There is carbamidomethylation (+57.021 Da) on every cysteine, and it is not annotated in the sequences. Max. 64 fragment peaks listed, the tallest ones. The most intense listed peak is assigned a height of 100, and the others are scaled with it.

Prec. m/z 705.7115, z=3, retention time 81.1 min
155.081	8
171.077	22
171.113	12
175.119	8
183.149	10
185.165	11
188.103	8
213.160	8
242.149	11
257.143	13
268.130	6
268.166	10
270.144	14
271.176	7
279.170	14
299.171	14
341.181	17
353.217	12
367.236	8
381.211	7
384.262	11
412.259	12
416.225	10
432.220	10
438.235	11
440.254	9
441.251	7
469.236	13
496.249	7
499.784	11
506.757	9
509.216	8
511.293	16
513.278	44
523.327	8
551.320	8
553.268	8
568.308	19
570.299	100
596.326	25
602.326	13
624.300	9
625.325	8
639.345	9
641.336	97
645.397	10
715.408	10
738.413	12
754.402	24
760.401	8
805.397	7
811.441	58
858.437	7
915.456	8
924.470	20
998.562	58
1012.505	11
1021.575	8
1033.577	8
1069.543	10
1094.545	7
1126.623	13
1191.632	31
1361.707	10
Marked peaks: y1 = 175.12, y4 = 416.23, y5 = 513.28, y5(2+) = 257.14, y6 = 570.30, y7 = 641.34, y9 = 811.44, y11 = 1021.58, y13(2+) = 596.33, b2 = 171.11, b4 = 341.18, b5 = 440.25, b7 = 568.31, b8 = 639.35, b9 = 738.41, b11 = 924.47, b13 = 1094.55, b16 = 1361.71, y5-17 = 496.25, y6-17 = 553.27, internal GP = 155.08, internal P[+15.9949]G = 171.08, internal GIA = 242.15, internal P[+15.9949]GP = 268.13, internal GPL = 268.17, internal P[+15.9949]GV = 270.14, internal VAGA = 299.17, internal P[+15.9949]GPL = 381.21, internal P[+15.9949]GPLG = 438.24, internal P[+15.9949]GPLGI = 551.32
Suggested sequence: GLP[+15.9949]GVAGAVGEP[+15.9949]GPLGIAGPP[+15.9949]GAR 75%; something else 25%

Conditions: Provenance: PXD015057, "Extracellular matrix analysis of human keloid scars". The origin of the sample is Homo sapiens. Sample conditions: material: dermis (de-epithelialized skin); extract: 4 M guanidine hydrochloride (integral ECM fraction). Proteins were proteolysed with trypsin. Acquisition instrument: Q Exactive.